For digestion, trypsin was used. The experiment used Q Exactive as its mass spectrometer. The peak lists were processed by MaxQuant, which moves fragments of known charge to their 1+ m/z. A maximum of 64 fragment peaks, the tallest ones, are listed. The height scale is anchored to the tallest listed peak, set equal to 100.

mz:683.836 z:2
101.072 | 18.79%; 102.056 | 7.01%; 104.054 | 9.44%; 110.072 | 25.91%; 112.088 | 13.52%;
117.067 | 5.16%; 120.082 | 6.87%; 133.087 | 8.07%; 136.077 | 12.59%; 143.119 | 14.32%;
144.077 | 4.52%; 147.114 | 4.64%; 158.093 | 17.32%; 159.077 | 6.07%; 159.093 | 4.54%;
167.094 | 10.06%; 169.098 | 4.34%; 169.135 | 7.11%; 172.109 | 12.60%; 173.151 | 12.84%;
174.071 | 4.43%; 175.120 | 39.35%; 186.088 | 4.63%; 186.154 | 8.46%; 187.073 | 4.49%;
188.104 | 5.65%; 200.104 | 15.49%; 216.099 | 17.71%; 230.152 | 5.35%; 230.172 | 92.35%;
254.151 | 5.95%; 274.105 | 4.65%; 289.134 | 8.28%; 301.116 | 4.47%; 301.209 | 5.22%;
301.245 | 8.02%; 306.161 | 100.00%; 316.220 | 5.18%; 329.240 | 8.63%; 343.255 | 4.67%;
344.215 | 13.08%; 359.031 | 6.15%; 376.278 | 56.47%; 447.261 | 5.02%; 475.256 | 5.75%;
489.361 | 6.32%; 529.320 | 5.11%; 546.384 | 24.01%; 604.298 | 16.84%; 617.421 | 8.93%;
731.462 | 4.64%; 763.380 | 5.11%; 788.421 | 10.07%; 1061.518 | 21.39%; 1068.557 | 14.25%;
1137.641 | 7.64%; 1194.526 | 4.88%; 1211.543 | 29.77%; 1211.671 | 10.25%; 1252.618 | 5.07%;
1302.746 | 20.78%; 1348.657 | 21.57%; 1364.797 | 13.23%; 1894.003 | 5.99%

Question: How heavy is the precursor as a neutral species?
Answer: Computed: 1365.657 Da. Method: (m/z − 1.00728) × 2.

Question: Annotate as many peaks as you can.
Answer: 175.120 [y(1)], 306.161 [y(2)], 763.380 [y(7)], 344.215 [b(1)], 475.256 [b(2)], 604.298 [b(3)], 788.421 [b(5)], 1061.518 [b(8)], 158.093 [y(1)-NH3], 289.134 [y(2)-NH3], 316.220 [a(1)], 447.261 [a(2)], 274.105 [internal-TGD], 102.056 [immonium E], 104.054 [immonium M], 112.088 [immonium R-NH3], 230.172 [whole tag]

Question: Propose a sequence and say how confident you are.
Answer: [TMT6plex]-NMEALTGDMR
Match confidence: very strong, 99%
Competing matches: none in contention

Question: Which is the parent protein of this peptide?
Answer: 3-hydroxyacyl-CoA dehydrogenase (paaH2, Q0KCM8), residues 476 to 485.

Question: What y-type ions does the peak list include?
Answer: y1, y2 and y7.

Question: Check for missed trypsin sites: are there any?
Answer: No missed sites.

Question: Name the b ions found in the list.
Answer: b1, b2, b3, b5 and b8.